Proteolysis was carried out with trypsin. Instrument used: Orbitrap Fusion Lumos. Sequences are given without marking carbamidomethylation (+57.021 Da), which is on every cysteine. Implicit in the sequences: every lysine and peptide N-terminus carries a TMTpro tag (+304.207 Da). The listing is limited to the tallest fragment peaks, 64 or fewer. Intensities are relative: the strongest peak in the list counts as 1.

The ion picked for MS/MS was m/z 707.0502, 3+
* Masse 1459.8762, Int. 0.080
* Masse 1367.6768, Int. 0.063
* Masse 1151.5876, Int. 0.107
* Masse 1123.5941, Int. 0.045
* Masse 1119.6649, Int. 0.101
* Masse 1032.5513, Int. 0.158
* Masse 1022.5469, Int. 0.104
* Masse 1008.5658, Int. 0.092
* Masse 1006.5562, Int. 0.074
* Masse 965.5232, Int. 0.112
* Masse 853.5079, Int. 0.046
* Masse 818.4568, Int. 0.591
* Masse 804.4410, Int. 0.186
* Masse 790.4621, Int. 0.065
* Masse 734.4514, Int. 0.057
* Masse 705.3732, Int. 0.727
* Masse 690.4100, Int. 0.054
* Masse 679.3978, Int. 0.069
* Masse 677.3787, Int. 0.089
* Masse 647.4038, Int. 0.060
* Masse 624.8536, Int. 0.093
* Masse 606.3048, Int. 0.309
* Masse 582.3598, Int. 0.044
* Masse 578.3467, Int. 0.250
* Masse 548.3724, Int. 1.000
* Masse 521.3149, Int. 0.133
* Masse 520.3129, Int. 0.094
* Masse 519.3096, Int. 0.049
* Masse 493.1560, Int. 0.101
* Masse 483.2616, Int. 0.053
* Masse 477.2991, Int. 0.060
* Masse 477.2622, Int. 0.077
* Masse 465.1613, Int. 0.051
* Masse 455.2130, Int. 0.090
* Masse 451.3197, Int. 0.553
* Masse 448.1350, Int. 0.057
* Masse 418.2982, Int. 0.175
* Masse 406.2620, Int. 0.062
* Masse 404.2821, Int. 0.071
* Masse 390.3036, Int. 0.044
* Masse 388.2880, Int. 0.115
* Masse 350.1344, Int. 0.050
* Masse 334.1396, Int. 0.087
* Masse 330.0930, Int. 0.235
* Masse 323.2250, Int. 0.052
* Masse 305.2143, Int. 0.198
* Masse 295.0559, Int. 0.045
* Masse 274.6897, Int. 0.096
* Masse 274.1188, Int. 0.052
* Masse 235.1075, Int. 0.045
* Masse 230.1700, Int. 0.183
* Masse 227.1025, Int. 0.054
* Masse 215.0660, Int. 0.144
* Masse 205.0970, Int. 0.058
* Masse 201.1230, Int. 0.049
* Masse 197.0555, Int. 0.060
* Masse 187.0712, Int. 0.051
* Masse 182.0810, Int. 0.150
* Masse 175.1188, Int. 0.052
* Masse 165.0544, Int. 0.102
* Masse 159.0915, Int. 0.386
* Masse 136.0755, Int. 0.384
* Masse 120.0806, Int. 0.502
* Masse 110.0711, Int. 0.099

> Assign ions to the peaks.
120.0806 imm(F), 159.0915 imm(W), 187.0712 int(GE), 205.0970 int(FG), 235.1075 int(FS), 274.1188 int(SW), 274.6897 y2++, 305.2143 cleaved tag, 334.1396 int(FGE), 451.3197 y1, 477.2622 b2, 548.3724 y2, 606.3048 b3, 677.3787 a4, 705.3732 b4, 734.4514 y3, 790.4621 a5, 818.4568 b5, 965.5232 b6, 1022.5469 b7, 1123.5941 a8, 1151.5876 b8, 1367.6768 b10-H2O

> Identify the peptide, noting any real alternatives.
1. GDEVIFGEFSWPK (confident)

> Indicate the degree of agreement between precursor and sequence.
With a calculated m/z of 707.0500, the error comes to +0.2 ppm.

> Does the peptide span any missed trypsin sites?
Missed cleavages: none.

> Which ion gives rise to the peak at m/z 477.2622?
For m/z 477.2622, the assignment is b2: the first 2 residues (GD), charge 1+.

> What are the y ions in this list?
y1, y2 and y3.